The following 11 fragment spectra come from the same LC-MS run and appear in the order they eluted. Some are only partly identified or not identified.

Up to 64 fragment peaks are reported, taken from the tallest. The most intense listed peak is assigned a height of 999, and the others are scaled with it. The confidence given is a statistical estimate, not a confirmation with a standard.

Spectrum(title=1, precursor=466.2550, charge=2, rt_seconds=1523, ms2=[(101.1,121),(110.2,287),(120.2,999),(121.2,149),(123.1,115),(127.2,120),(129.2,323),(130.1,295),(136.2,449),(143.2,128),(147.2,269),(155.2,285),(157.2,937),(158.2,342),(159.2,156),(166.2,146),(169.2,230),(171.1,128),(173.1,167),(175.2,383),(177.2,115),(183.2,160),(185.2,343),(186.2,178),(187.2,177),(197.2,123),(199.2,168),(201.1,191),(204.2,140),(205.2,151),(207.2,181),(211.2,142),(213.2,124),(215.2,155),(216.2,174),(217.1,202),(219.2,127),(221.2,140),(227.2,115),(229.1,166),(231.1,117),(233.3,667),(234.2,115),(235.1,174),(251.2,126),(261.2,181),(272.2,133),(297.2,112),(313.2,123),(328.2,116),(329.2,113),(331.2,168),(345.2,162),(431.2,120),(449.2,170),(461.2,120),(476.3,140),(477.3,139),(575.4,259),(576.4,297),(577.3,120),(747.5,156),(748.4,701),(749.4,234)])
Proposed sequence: ALGDVMGIR
Posterior probability: 0.99
Also possible: none in contention
Peak assignments: 157.2: a2, 175.2: y1, 185.2: b2, 345.2: y3, 476.3: y4, 575.4: y5, 747.5: y7

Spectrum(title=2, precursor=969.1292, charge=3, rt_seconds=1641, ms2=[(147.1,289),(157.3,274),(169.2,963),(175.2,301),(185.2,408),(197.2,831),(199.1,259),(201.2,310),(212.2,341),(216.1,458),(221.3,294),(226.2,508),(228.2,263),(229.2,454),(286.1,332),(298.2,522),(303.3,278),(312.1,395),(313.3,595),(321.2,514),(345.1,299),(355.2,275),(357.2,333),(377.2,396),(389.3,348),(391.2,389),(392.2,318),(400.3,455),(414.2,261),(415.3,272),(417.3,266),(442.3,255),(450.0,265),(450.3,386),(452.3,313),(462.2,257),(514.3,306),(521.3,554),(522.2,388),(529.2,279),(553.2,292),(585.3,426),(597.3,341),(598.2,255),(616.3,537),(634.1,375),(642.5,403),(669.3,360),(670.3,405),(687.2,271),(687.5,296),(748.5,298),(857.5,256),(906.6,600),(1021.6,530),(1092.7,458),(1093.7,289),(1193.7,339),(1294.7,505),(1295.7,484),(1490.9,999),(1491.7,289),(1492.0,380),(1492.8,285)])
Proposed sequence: SPTNSEAPSTNNTLPVTTADGTNIAESSK with an M+1 precursor
Posterior probability: 0.98
Also possible: none in contention
Peak assignments: 147.1: y1, 185.2: b2, 286.1: b3, 303.3: y3-18, 321.2: y3, 400.3: b4, 450.3: y4, 521.3: y5, 597.3: y12^2, 616.3: b6, 687.5: b7, 748.5: y7, 906.6: y9, 1021.6: y10, 1092.7: y11, 1093.7: y11 isotope, 1193.7: y12, 1294.7: y13, 1295.7: y13 isotope, 1490.9: y15, 1491.7: y15 isotope

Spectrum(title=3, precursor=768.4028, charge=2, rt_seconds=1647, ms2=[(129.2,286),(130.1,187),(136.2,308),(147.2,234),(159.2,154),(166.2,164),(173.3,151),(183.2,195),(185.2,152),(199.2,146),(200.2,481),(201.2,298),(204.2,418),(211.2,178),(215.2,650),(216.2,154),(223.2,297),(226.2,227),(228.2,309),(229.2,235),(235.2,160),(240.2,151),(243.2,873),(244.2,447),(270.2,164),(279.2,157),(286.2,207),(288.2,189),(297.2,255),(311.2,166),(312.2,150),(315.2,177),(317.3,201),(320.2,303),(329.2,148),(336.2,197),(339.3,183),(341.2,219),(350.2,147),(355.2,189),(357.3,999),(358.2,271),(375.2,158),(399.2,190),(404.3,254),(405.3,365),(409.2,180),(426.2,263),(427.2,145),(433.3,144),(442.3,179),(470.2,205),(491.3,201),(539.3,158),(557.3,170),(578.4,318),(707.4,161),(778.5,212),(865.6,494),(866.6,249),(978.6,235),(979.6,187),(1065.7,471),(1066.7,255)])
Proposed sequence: LENLSLSAESSSIGK with an M+1 precursor
Posterior probability: 0.99
Also possible: none in contention
Peak assignments: 129.2: y1-18, 147.2: y1, 204.2: y2, 215.2: a2, 243.2: b2, 317.3: y3, 329.2: a3, 339.3: b3-18, 357.3: b3, 358.2: b3 isotope, 404.3: y4, 433.3: y9^2, 442.3: a4, 470.2: b4, 491.3: y5, 539.3: b5-18, 557.3: b5, 578.4: y6, 707.4: y7, 778.5: y8, 865.6: y9, 866.6: y9 isotope, 978.6: y10, 979.6: y10 isotope, 1065.7: y11, 1066.7: y11 isotope

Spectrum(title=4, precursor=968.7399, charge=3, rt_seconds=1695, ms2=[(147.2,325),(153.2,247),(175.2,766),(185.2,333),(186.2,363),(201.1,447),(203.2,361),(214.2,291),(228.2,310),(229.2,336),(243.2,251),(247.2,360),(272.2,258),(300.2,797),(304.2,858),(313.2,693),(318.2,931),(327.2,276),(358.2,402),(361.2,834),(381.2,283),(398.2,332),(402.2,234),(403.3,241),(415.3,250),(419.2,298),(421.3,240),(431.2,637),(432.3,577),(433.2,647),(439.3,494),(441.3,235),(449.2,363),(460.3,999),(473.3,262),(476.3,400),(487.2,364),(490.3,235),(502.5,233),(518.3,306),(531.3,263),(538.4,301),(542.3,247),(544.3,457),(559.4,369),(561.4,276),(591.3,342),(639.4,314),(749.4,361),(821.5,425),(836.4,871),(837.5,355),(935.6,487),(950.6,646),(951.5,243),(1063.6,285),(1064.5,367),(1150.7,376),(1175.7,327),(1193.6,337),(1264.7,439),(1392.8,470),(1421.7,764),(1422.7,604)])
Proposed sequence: TTDMIETTSTDTNAPMEEVSSNEDER with an M+1 precursor
Posterior probability: 0.90
Also possible: none in contention
Peak assignments: 175.2: y1, 185.2: b2-18, 203.2: b2, 300.2: b3-18, 304.2: y2, 318.2: b3, 402.2: y3-17, 419.2: y3, 421.3: a4, 431.2: b4-18, 449.2: b4, 531.3: y4-17, 749.4: y6, 836.4: y7, 837.5: y7 isotope, 935.6: y8, 1063.6: b10-18, 1064.5: y9, 1193.6: y10, 1421.7: y12, 1422.7: y12 isotope

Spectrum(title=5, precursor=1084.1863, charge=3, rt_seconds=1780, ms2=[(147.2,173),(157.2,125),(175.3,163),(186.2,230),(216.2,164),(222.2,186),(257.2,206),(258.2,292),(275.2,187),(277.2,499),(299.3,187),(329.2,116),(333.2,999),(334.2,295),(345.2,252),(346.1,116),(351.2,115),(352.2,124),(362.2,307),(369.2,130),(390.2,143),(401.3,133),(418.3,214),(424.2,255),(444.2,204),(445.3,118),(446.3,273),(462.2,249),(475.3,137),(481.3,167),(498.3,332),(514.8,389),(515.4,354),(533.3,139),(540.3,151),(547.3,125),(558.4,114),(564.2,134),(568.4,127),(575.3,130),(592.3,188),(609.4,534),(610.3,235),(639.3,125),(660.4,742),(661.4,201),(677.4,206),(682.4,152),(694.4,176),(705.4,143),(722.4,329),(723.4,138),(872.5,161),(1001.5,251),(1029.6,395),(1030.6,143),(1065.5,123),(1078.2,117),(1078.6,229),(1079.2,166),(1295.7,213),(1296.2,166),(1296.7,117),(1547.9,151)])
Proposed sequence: RPGSAVPSGGYPPVGGGYTEGYDRPDAYGPPR with an M+1 precursor
Posterior probability: 0.90
Also possible: none in contention
Peak assignments: 175.3: y1, 333.2: b7^2, 351.2: y3-18, 352.2: y3-17, 369.2: y3, 514.8: y9^2, 515.4: b11^2, 540.3: a6, 568.4: b6, 660.4: y6, 661.4: y6 isotope, 682.4: y12^2, 872.5: y8, 1001.5: a11, 1029.6: b11, 1030.6: b11 isotope, 1078.2: parent-18^3, 1295.7: b26^2

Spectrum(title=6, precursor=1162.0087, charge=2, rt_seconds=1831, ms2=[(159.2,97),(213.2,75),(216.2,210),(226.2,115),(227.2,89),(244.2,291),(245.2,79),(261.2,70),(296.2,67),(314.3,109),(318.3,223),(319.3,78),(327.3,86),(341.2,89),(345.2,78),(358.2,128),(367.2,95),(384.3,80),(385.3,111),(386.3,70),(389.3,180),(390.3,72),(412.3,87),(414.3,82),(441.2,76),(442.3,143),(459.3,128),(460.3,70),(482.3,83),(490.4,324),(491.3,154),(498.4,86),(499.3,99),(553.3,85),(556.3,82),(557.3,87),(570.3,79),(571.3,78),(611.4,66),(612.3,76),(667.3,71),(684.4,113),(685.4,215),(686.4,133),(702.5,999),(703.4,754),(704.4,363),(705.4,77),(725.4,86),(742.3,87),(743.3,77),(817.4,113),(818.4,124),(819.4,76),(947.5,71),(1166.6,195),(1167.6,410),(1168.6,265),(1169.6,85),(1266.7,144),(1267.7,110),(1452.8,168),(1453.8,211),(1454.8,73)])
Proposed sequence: NENTGADGIWVGYEDPDTAGNK
Posterior probability: 0.90
Also possible: none in contention
Peak assignments: 159.2: imm W, 216.2: a2, 226.2: b2-18, 244.2: b2, 261.2: y2, 318.3: y3, 341.2: b3-17, 358.2: b3, 389.3: y4, 441.2: b4-18, 442.3: b4-17, 459.3: b4, 490.4: y5, 498.4: b5-18, 499.3: b5-17, 570.3: b6-17, 684.4: b7-18 or y7-18, 685.4: y7-17 or b7-17, 702.5: y7, 742.3: b8-17, 817.4: y8, 1166.6: y11

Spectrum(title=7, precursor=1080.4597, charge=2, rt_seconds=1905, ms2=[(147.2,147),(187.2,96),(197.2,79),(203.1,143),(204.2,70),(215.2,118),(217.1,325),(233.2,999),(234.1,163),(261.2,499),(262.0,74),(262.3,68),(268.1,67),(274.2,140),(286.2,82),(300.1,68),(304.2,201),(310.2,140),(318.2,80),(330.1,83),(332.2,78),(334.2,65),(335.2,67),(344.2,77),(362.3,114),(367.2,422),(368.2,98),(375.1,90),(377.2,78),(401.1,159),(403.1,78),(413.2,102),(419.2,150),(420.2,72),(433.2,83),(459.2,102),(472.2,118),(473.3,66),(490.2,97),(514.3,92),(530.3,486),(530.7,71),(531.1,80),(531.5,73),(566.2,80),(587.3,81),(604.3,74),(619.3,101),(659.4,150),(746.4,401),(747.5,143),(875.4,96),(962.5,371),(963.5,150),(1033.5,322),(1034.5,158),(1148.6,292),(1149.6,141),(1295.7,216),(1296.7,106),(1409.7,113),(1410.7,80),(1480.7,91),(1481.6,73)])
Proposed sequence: FLTDSDANFDASESEYGYK with an M+1 precursor
Posterior probability: 0.99
Also possible: none in contention
Peak assignments: 147.2: y1, 233.2: a2, 261.2: b2, 310.2: y2, 334.2: a3, 344.2: b3-18, 362.3: b3, 367.2: y3, 368.2: y3 isotope, 459.2: b4-18, 530.3: y4, 659.4: y5, 746.4: y6, 747.5: y6 isotope, 875.4: y7, 962.5: y8, 963.5: y8 isotope, 1033.5: y9, 1034.5: y9 isotope, 1148.6: y10, 1149.6: y10 isotope, 1295.7: y11, 1296.7: y11 isotope, 1409.7: y12, 1410.7: y12 isotope, 1480.7: y13, 1481.6: y13 isotope

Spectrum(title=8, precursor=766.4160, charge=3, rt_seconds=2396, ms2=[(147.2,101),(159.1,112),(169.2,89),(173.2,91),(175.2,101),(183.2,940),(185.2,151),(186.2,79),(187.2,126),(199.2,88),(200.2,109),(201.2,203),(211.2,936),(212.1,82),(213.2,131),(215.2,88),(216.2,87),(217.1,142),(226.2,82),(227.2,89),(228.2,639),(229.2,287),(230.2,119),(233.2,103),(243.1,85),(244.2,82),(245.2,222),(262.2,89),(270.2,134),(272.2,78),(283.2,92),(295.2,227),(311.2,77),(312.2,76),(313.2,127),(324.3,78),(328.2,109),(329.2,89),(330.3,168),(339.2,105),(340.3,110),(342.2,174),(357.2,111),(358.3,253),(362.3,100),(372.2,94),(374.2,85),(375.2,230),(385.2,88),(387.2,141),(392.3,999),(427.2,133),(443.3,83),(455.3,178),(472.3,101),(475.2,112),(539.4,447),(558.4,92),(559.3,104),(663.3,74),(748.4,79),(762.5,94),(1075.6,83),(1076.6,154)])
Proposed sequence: ITGPNQVVALSPDGSVVSTINTK
Posterior probability: 0.45
Also possible: none in contention
Peak assignments: 147.2: y1, 187.2: a2, 215.2: b2, 272.2: b3, 362.3: y3, 475.2: y4, 558.4: y5-18, 559.3: y5-17, 663.3: y6, 762.5: y7

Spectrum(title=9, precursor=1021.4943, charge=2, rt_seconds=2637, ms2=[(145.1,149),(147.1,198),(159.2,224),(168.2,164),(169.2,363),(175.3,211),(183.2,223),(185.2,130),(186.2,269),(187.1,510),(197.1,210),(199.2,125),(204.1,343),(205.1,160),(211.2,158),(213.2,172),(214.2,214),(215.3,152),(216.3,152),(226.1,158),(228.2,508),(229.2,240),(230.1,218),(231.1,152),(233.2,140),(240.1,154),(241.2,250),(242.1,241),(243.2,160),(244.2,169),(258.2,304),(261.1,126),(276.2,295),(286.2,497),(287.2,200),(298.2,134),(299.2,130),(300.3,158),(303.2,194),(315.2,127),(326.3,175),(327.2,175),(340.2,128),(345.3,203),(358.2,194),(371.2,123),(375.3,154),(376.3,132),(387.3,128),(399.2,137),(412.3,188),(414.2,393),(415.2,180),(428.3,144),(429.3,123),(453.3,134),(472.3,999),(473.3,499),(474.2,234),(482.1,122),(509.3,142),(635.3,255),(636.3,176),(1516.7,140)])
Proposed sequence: DAVQIFGGAGFNTEYPVEK
Posterior probability: 0.90
Also possible: none in contention
Peak assignments: 147.1: y1, 159.2: a2, 169.2: b2-18, 187.1: b2, 258.2: a3, 276.2: y2, 286.2: b3, 358.2: y3-17, 375.3: y3, 414.2: b4, 472.3: y4, 509.3: b5-18, 635.3: y5

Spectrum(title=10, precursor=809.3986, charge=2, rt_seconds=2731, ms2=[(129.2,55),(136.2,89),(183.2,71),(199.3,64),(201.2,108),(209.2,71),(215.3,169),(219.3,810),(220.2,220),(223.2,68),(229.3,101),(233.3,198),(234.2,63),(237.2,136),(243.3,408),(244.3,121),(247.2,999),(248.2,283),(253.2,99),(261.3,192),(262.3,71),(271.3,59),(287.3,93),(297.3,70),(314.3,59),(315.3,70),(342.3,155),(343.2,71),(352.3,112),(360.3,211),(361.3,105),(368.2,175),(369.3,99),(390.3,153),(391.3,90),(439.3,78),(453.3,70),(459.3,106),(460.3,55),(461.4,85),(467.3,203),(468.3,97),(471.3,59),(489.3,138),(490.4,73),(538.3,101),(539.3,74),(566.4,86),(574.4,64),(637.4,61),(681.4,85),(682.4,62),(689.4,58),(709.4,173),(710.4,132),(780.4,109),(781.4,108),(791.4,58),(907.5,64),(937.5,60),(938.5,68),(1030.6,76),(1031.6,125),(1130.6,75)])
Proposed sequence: VFLEVGNAVDDHVFG
Posterior probability: 0.99
Also possible: none in contention
Peak assignments: 219.3: a2, 223.2: y2, 229.3: b2-18, 247.2: b2, 342.3: b3-18, 360.3: b3, 459.3: y4, 461.4: a4, 471.3: b4-18, 489.3: b4, 574.4: y5, 689.4: y6, 1030.6: y10

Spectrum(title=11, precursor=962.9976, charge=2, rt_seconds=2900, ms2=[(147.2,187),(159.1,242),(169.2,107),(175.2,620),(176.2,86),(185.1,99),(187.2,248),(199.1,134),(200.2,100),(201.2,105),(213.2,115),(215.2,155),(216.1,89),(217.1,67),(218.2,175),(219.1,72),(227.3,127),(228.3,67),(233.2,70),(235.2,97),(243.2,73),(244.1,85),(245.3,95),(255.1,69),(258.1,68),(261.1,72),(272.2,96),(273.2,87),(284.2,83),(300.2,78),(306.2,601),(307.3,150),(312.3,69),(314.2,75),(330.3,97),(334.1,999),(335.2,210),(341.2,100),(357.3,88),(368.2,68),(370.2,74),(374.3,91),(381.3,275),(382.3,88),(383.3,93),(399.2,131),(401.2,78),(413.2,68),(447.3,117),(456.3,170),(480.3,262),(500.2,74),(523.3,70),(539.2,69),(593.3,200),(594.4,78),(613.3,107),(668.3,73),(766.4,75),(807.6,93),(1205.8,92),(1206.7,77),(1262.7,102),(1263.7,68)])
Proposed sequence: FWITNGPDADTIIVYAK with an M+1 precursor
Posterior probability: 0.99
Also possible: none in contention
Peak assignments: 147.2: y1, 159.1: imm W, 201.2: y2-17, 218.2: y2, 306.2: a2, 334.1: b2, 381.3: y3, 382.3: y3 isotope, 447.3: b3, 480.3: y4, 593.3: y5, 594.4: y5 isotope, 807.6: y7, 1205.8: y11, 1206.7: y11 isotope, 1262.7: y12, 1263.7: y12 isotope

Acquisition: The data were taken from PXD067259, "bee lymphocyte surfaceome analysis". Sample from Apis mellifera. Recorded for this sample: material: hemocytes; extract: cell-surface tryptic shaving peptides. Proteolysis was carried out with trypsin. Mass spectrometer: Orbitrap Exploris 240. Fragmentation method: HCD. Fragments were measured at unit resolution, so match them within 0.5 m/z.